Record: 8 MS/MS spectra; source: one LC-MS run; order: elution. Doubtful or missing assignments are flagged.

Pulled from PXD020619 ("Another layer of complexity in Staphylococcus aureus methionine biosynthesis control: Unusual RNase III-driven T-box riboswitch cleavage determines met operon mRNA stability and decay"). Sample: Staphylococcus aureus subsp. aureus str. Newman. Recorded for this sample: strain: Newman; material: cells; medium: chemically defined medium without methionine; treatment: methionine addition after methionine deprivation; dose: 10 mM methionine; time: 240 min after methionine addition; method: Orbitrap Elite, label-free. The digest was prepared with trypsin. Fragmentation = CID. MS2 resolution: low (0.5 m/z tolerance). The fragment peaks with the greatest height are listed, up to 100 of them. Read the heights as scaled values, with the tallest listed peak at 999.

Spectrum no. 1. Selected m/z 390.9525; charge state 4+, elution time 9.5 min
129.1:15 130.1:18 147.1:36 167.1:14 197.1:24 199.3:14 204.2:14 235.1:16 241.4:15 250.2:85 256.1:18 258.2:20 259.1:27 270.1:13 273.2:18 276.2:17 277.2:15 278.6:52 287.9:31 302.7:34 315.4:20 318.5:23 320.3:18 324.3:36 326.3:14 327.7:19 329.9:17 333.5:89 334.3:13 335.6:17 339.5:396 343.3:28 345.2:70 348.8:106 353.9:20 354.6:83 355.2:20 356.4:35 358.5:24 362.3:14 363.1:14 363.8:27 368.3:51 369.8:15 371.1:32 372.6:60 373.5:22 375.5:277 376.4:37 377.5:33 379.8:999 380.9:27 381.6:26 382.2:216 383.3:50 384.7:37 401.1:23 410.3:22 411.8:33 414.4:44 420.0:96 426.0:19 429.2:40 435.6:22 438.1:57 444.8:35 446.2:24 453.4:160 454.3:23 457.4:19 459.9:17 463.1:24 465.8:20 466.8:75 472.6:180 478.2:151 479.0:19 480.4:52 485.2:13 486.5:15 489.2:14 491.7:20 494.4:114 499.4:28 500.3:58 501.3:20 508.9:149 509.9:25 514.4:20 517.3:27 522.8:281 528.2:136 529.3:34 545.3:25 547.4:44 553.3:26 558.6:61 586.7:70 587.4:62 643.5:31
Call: no confident match

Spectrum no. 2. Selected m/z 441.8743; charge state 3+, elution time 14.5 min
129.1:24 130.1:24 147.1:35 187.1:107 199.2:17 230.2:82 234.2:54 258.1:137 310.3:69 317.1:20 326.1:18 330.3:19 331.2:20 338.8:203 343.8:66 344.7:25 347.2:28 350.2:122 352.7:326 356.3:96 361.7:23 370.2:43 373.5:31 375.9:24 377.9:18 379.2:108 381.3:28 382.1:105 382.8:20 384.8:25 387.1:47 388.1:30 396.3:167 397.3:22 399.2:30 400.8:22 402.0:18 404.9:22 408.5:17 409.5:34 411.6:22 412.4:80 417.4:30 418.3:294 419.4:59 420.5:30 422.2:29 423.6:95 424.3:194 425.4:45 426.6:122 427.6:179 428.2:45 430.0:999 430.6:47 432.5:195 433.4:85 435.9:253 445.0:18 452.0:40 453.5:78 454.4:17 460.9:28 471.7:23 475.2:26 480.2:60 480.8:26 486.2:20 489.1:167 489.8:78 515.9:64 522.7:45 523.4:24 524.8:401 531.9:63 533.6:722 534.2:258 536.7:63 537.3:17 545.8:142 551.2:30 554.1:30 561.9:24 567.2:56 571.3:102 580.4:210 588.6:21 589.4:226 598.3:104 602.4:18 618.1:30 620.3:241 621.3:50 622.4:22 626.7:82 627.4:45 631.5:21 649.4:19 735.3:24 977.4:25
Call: [Carbamidomethyl]-AWHDHSDAISK
Estimated probability: 35%
Next best: AWH[Carbamidomethyl]DHSDAISK (confidence 30%); none of these (confidence 35%)
Too few site-determining ions to place the modification firmly.
Peaks accounted for under the best match: 147.1 y(1)+, 234.2 y(2)+, 347.2 y(3)+, 418.3 y(4)+, 533.6 y(5)+, 620.3 y(6)+, 379.2 y(7)++, 598.3 y(10)++, 567.2 b(4)+, 352.7 b(5)++, 396.3 b(6)++, 977.4 b(8)+, 489.1 b(8)++, 545.8 b(9)++, 580.4 b(10)-H2O++, 424.3 a(3)+, 589.4 b(10)++ or y(10)-H2O++, 419.4 y(4)+ M+1, 621.3 y(6)+ M+1

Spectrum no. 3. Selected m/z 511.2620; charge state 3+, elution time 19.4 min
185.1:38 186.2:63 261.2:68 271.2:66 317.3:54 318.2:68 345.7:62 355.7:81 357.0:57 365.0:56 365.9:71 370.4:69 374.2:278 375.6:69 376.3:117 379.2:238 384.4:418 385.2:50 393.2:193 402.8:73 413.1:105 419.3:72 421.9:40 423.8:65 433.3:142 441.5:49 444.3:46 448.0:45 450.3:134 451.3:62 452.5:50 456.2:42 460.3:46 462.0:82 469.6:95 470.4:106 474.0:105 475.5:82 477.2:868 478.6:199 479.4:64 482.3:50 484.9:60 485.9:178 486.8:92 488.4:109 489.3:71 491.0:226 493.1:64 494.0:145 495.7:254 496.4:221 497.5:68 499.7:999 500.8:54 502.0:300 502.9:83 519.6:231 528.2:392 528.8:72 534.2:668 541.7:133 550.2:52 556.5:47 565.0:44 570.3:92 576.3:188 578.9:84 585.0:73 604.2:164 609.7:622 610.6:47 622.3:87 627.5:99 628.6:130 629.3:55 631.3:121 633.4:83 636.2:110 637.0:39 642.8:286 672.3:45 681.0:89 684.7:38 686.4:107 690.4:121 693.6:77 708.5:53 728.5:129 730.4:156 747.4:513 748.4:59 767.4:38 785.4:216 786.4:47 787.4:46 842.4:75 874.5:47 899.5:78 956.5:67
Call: GNVK[Carbamidomethyl]ETVGNVTDNK
Estimated probability: 65%
Next best: GNVKE[Carbamidomethyl]TVGNVTDNK (confidence 5%); none of these (confidence 30%)
Too few site-determining ions to place the modification firmly.
Peaks accounted for under the best match: 261.2 y(2)+, 376.3 y(3)+, 477.2 y(4)+, 576.3 y(5)+, 690.4 y(6)+, 747.4 y(7)+, 374.2 y(7)++, 423.8 y(8)++, 631.3 y(11)++, 681.0 y(12)++, 271.2 b(3)+, 456.2 b(4)+, 686.4 b(6)+, 785.4 b(7)+, 393.2 b(7)++, 842.4 b(8)+, 956.5 b(9)+, 528.2 b(10)++, 578.9 b(11)++, 636.2 b(12)++, 384.4 b(7)-H2O++, 627.5 b(12)-H2O++, 748.4 y(7)+ M+1, 786.4 b(7)+ M+1

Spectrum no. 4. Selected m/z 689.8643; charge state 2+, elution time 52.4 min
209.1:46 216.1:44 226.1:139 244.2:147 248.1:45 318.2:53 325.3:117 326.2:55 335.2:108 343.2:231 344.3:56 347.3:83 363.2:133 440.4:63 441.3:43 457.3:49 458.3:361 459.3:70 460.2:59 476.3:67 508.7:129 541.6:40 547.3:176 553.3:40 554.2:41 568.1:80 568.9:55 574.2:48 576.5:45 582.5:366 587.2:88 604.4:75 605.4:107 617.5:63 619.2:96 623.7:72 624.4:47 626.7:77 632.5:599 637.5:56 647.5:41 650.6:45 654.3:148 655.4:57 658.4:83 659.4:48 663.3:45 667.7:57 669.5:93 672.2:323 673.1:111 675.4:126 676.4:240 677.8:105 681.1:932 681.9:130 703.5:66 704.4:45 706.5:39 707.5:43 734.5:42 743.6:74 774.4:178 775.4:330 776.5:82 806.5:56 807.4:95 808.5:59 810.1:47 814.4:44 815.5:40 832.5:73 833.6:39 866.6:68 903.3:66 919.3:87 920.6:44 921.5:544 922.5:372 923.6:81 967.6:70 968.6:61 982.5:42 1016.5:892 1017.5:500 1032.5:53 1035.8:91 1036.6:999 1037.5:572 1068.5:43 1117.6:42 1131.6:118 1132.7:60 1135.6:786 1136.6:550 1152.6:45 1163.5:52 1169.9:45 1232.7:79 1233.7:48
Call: DKVN[Deamidated]FVQAEVTK
Estimated probability: 55%
Next best: DKVNFVQ[Deamidated]AEVTK (confidence 45%)
Too few site-determining ions to place the modification firmly.
Peaks accounted for under the best match: 248.1 y(2)+, 347.3 y(3)+, 476.3 y(4)+, 547.3 y(5)+, 675.4 y(6)+, 774.4 y(7)+, 921.5 y(8)+, 1036.6 y(9)+, 1135.6 y(10)+, 632.5 y(11)++, 244.2 b(2)+, 343.2 b(3)+, 458.3 b(4)+, 605.4 b(5)+, 832.5 b(7)+, 1032.5 b(9)+, 1131.6 b(10)+, 1232.7 b(11)+, 658.4 y(6)-NH3+, 1117.6 y(10)-H2O+, 226.1 b(2)-H2O+, 325.3 b(3)-H2O+, 587.2 b(5)-H2O+, 814.4 b(7)-H2O+, 216.1 a(2)+, 676.4 a(6)+, 681.1 prec-H2O++, 833.6 b(7)+ M+1, 922.5 y(8)+ M+1, 1037.5 y(9)+ M+1, 1132.7 b(10)+ M+1, 1136.6 y(10)+ M+1, 1233.7 b(11)+ M+1

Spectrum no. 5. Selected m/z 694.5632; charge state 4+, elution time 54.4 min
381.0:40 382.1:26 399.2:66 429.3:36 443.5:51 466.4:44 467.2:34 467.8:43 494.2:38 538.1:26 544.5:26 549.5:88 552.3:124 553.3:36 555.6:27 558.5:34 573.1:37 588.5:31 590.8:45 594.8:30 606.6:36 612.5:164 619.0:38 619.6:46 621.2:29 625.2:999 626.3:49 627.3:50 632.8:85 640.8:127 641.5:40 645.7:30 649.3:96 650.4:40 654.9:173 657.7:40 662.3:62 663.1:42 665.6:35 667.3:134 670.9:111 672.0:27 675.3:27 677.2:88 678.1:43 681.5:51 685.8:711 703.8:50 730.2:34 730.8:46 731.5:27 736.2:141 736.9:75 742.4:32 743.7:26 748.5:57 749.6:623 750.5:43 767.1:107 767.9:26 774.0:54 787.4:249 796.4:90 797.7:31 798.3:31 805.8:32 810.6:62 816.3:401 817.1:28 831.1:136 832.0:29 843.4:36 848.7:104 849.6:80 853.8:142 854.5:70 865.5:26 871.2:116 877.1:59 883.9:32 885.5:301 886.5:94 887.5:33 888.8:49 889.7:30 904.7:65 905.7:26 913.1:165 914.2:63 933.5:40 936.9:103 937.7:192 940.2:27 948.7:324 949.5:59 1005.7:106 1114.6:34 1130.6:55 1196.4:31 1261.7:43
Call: ESLSIHVHPDNSYAYEHEN[Deamidated]GQYGK
Estimated probability: 90%
Peaks accounted for: 552.3 y(5)+, 796.4 y(7)+, 933.5 y(8)+, 831.1 y(14)++, 936.9 y(16)++, 625.2 y(16)+++, 1005.7 y(17)++, 670.9 y(17)+++, 749.6 y(19)+++, 787.4 y(20)+++, 816.3 y(21)+++, 853.8 y(22)+++, 885.5 b(8)-H2O+, 767.1 b(14)-H2O++, 913.1 b(16)-H2O++, 649.3 b(6)-H2O+ or y(6)-H2O+, 667.3 y(6)+ or b(6)+, 553.3 y(5)+ M+1, 886.5 b(8)-H2O+ M+1

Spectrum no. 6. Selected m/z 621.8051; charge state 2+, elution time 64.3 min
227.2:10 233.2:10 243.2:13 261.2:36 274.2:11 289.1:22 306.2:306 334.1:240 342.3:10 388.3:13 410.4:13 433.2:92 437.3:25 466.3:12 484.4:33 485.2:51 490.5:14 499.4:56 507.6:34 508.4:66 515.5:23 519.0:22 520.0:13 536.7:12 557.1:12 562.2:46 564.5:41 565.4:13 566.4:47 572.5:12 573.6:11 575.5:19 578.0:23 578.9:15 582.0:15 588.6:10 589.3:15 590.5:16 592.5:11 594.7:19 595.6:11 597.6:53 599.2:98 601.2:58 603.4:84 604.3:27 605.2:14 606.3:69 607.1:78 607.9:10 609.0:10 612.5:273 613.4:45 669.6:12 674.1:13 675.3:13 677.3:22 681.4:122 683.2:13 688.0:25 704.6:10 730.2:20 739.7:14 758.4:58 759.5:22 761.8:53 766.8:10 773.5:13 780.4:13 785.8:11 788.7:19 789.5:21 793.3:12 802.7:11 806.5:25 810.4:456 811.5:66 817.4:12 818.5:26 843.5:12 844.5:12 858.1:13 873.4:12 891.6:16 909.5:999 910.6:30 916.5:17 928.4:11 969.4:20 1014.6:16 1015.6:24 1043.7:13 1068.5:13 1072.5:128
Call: [Carbamidomethyl]-IYVEDEYVR
Estimated probability: 80%
Next best: none of these (confidence 20%)
Peaks accounted for: 437.3 y(3)+, 566.4 y(4)+, 681.4 y(5)+, 810.4 y(6)+, 909.5 y(7)+, 1072.5 y(8)+, 334.1 b(2)+, 433.2 b(3)+, 562.2 b(4)+, 677.3 b(5)+, 806.5 b(6)+, 306.2 a(2)+, 612.5 prec-H2O++, 811.5 y(6)+ M+1, 910.6 y(7)+ M+1

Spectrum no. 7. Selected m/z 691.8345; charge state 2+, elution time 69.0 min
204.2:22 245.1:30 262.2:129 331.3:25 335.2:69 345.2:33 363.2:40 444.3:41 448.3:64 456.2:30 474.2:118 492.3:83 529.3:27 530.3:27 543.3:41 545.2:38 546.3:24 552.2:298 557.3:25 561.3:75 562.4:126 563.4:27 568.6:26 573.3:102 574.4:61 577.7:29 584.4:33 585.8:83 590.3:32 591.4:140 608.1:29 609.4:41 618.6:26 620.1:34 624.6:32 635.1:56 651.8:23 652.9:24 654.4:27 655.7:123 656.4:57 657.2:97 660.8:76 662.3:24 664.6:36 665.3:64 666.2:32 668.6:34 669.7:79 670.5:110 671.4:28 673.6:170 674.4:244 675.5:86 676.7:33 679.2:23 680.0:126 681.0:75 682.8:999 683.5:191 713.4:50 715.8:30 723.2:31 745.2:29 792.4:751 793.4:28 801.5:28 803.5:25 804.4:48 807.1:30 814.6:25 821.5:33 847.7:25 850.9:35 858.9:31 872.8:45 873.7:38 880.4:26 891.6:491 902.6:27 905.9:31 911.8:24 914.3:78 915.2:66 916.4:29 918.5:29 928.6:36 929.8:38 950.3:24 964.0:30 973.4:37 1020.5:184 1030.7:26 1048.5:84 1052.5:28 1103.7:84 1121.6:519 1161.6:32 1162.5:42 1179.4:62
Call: none found

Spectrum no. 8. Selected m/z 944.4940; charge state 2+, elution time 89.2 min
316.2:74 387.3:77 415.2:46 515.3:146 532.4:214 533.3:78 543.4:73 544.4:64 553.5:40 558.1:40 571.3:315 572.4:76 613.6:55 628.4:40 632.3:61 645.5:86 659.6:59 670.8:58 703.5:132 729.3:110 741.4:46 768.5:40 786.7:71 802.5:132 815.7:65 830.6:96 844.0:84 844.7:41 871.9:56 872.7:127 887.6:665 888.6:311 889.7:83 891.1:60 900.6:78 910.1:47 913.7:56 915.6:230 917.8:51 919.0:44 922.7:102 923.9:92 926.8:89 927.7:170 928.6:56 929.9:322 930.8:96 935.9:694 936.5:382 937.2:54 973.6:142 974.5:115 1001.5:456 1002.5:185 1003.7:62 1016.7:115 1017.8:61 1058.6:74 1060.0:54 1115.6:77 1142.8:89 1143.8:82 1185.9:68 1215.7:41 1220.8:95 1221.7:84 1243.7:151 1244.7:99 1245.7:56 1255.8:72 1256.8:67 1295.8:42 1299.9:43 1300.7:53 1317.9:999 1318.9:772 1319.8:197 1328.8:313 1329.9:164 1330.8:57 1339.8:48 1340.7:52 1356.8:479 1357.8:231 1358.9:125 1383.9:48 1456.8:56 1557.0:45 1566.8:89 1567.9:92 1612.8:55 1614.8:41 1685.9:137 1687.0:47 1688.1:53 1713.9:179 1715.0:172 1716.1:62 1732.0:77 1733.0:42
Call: [Carbamidomethyl]-SGGGVRPGFEGGQLPLFR
Estimated probability: 60%
Next best: none of these (confidence 40%)
Peaks accounted for: 532.4 y(4)+, 645.5 y(5)+, 830.6 y(7)+, 887.6 y(8)+, 1016.7 y(9)+, 1220.8 y(11)+, 1317.9 y(12)+, 659.6 y(12)++, 815.7 y(15)++, 844.0 y(16)++, 872.7 y(17)++, 316.2 b(4)+, 415.2 b(5)+, 571.3 b(6)+, 1001.5 b(10)+, 1058.6 b(11)+, 1115.6 b(12)+, 1243.7 b(13)+, 1356.8 b(14)+, 1566.8 b(16)+, 1713.9 b(17)+, 515.3 y(4)-NH3+, 628.4 y(5)-NH3+, 1300.7 y(12)-NH3+, 1456.8 y(13)-NH3+, 553.5 b(6)-H2O+, 1339.8 b(14)-NH3+, 387.3 a(5)+, 543.4 a(6)+, 973.6 a(10)+, 1215.7 a(13)+, 1685.9 a(17)+, 935.9 prec-H2O++, 533.3 y(4)+ M+1, 572.4 b(6)+ M+1, 888.6 y(8)+ M+1, 1002.5 b(10)+ M+1, 1017.8 y(9)+ M+1, 1221.7 y(11)+ M+1, 1244.7 b(13)+ M+1, 1318.9 y(12)+ M+1, 1357.8 b(14)+ M+1, 1567.9 b(16)+ M+1, 1715.0 b(17)+ M+1